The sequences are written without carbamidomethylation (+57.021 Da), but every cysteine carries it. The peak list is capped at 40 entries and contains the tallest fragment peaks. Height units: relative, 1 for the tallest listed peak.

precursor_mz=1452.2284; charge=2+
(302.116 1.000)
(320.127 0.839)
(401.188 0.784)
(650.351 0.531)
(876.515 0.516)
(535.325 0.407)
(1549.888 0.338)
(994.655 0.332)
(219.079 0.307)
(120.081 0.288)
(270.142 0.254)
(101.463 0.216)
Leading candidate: SMTVSTSQDPSFSGLNQLFLIDFGLAK (low)
Measured neutral mass: 2902.442 Da
Explained peaks:
120.081 → imm(F)
219.079 → b(2)
302.116 → b(3)-H2O
320.127 → b(3)
401.188 → b(4)-H2O
535.325 → y(5)
650.351 → y(6)
876.515 → y(8)

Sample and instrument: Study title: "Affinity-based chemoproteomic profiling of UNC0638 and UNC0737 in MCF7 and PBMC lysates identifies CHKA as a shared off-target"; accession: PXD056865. The biological source of the sample is Homo sapiens. Conditions of this sample: strain: MCF7; material: whole cell lysate; extract: affinity pull-down on immobilised UNC0965 (biotinylated UNC0638). The digest was prepared with trypsin. Mass spectrometer used: Q Exactive. Where isotope peaks gave a fragment's charge, it was converted to its singly charged m/z.